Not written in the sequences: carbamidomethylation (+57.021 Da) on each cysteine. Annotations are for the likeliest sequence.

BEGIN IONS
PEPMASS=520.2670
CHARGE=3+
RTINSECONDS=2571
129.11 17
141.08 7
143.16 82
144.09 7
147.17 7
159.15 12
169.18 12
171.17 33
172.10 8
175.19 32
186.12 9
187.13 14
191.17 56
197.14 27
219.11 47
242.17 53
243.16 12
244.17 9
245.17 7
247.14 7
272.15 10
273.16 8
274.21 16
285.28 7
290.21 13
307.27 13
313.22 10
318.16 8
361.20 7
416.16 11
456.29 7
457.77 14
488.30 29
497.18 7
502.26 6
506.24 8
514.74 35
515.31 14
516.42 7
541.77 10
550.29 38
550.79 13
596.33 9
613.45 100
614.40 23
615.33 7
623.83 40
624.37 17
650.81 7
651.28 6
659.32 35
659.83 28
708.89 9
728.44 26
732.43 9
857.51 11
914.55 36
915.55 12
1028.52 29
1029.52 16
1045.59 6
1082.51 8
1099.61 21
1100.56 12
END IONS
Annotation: {"y1": 175.19, "y2": 274.21, "y5": 613.45, "y5++": 307.27, "y6": 728.44, "y7": 857.51, "y8": 914.55, "y8++": 457.77, "y9": 1028.52, "y10": 1099.61, "y10++": 550.29, "y11++": 623.83, "y12++": 659.32, "y13++": 708.89, "b2": 143.16, "b3": 242.17, "b4": 313.22, "a4": 285.28, "y5 M+1": 614.40, "y8 M+1": 915.55, "y9 M+1": 1029.52, "y10 M+1": 1100.56}
Sequence: AAVAFANGEDPNKVR
Reliability: almost certain, 99%
Runners-up: none close
Modifications: none
Chemical formula: C67H107N21O22
Share of listed intensity explained: 52%
Measured neutral mass: 1557.779 Da

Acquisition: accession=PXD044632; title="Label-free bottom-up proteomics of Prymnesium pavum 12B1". Sample: Prymnesium parvum. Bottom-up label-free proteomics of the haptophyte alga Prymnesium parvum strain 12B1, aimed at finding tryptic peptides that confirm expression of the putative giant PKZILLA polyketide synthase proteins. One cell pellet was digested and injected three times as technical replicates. Recorded for this sample: strain: 12B1; material: lyophilized cell pellet; extract: tryptic peptides (urea/SDS lysate). The peptides result from digestion with trypsin. Tandem mass spectra were obtained on Orbitrap Fusion by means of HCD fragmentation. Low-resolution MS/MS; allow 0.5 m/z on fragment masses.